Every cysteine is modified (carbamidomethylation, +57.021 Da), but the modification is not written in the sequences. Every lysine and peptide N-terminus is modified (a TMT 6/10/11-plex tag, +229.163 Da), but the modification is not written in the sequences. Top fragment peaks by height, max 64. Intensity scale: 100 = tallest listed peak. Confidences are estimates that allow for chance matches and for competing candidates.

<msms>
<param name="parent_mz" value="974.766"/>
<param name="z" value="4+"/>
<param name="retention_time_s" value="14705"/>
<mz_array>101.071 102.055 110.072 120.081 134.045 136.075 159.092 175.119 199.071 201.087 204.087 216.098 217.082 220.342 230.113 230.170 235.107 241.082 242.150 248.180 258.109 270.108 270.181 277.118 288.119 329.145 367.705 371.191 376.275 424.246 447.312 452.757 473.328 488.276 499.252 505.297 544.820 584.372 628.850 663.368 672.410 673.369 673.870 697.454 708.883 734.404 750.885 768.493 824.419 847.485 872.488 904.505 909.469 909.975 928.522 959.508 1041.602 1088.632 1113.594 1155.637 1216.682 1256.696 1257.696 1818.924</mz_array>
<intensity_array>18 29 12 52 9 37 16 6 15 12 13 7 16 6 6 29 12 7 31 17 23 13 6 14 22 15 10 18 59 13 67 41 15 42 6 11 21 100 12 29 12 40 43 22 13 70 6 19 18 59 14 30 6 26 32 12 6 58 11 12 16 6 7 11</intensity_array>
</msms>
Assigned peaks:
376.275	y1 +K
447.312	y2 +A
584.372	y3 +H
697.454	y4 +I
768.493	y5 +A
928.522	y6 +C
1041.602	y7 +L
1155.637	y8 +N
1256.696	y9 +T
628.850	y9^2+
750.885	y11^2+ +ED
824.419	y12^2+ +F
909.469	y14^2+ +GL
505.297	b2 +FQ
663.368	b4 +SA
734.404	b5 +A
847.485	b6 +I
904.505	b7 +G
1088.632	b9 +AL
1216.682	b10 +Q
488.276	b2-NH3
199.071	internal SE-H2O
201.087	internal EA
216.098	internal QS
217.082	internal SE
230.113	internal SAA
235.107	internal AY
242.150	internal LQ
258.109	internal QE
270.108	internal EAS-H2O
270.181	internal LVG
277.118	internal FE
288.119	internal EAS
329.145	internal QEA
371.191	internal LQE
101.071	Q immonium
102.055	E immonium
110.072	H immonium
120.081	F immonium
136.075	Y immonium
230.170	intact tag
1257.696	y9 isotope
Candidate: FQSAAIGALQEASEAYLVGLFEDTNLCAIHAK - near certain
Theoretical neutral mass: 3895.0232 Da; Explained intensity: 75%; Residues the ladder does not order: F1-Q2, S3-A4, A8-L9, E11-V18, G19-L20, E22-D23

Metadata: Sample source (organism): Mus musculus. Recorded for this sample: method: TMT labelled, phosphopeptide enrichment, LC-MS/MS. The digestion used trypsin. Peptides were fragmented with HCD.